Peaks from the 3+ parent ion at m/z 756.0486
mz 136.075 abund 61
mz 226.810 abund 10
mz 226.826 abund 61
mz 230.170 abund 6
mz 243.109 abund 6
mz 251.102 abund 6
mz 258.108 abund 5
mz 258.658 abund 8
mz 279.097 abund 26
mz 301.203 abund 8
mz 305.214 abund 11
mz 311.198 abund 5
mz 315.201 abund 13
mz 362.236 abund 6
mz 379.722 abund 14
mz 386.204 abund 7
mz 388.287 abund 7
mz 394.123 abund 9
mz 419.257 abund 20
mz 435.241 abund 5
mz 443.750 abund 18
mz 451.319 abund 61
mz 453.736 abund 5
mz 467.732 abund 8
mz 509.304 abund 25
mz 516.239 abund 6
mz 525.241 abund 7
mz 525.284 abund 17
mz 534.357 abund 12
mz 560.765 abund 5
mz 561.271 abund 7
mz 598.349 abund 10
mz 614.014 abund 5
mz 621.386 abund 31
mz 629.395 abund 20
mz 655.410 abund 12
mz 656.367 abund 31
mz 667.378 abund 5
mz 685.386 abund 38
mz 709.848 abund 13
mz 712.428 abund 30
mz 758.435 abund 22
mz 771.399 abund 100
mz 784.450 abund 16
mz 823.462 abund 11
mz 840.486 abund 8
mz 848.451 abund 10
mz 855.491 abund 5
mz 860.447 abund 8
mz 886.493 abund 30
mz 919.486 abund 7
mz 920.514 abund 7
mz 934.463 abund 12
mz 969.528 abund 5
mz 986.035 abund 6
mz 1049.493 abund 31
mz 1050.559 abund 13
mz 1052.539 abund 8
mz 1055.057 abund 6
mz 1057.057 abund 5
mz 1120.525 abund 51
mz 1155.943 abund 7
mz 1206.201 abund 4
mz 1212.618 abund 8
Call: [TMTpro]-GFFDYDALNAYSM[Oxidation]K[TMTpro]
Certainty: almost certain, 99%
Mods: a TMTpro tag on the N-terminus, oxidation on M13 and a TMTpro tag on K14 | Chemical formula: C92[13C]14H154N18[15N]4O30S | Precursor mass error: -1.5 ppm | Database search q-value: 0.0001
Assigned peaks: 451.319: y1+ | 598.349: y2+ | 685.386: y3+ | 848.451: y4+ | 919.486: y5+ | 362.236: b1+ | 509.304: b2+ | 656.367: b3+ | 771.399: b4+ | 934.463: b5+ | 1049.493: b6+ | 1120.525: b7+ | 534.357: y2-CH4SO+ | 621.386: y3-CH4SO+ | 667.378: y3-H2O+ | 784.450: y4-CH4SO+ | 855.491: y5-CH4SO+ | 969.528: y6-CH4SO+ | 251.102: internal YS | 279.097: internal DY | 394.123: internal DYD | 136.075: Y immonium | 305.214: tag ion
Another precursor seems to contribute: [TMTpro]-NPLEQYYLVQGGFK[TMTpro]/3 at m/z 755.43, with 629.395: b3+ | 655.410: y3+ | 712.428: y4+ | 758.435: b4+ | 840.486: y5+ | 886.493: b5+ | 1212.618: b7+

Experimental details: Proteins were cut into peptides with trypsin. Instrument | Orbitrap Fusion Lumos.